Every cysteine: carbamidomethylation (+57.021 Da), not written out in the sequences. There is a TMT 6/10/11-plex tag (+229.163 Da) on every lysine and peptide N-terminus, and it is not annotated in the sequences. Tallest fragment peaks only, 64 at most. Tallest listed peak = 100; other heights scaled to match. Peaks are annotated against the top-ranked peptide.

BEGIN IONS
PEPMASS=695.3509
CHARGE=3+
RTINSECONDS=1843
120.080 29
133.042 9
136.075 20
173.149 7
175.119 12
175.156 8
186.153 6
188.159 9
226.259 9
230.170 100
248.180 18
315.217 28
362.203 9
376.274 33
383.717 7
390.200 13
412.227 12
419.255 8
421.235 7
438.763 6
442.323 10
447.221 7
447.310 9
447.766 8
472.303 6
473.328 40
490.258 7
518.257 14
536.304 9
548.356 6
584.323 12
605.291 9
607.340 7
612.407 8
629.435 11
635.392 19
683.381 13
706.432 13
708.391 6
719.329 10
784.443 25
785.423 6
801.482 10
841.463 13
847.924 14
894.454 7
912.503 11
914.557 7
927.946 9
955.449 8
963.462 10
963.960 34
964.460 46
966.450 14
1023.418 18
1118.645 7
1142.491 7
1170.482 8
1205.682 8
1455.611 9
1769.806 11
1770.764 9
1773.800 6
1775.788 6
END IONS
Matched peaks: 376.274 (y1); 473.328 (y2); 629.435 (y3); 315.217 (y3++); 801.482 (y5); 914.557 (y6); 1118.645 (y8); 1205.682 (y9); 847.924 (y14++); 390.200 (b1); 447.221 (b2); 518.257 (b3); 605.291 (b4); 719.329 (b5); 1023.418 (b8); 1170.482 (b9); 1455.611 (b12); 612.407 (y3-NH3); 784.443 (y5-NH3); 362.203 (a1); 490.258 (a3); 1142.491 (a9); 120.080 (imm(F)); 133.042 (imm(C(cam))); 230.170 (tag ion)
Best match: CGASNCSGFLGDRPK
Match probability: 99%
Lower-ranked matches: -
Mods: only the fixed ones
Elemental formula: C81[13C]8H144N24[15N]2O27S2
Calculated mass: 2083.0345 Da
Precursor error: -1.7 ppm
Bond coverage: 13 of 14
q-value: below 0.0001
Taxon: Homo sapiens
Order not fixed by the main ion series: G11-D12

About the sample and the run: Species: Homo sapiens. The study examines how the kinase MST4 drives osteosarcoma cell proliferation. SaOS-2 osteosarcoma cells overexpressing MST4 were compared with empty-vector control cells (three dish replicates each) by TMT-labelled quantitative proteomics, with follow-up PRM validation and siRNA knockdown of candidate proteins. Enzyme: trypsin. Fragmentation: HCD; instrument: Orbitrap Fusion.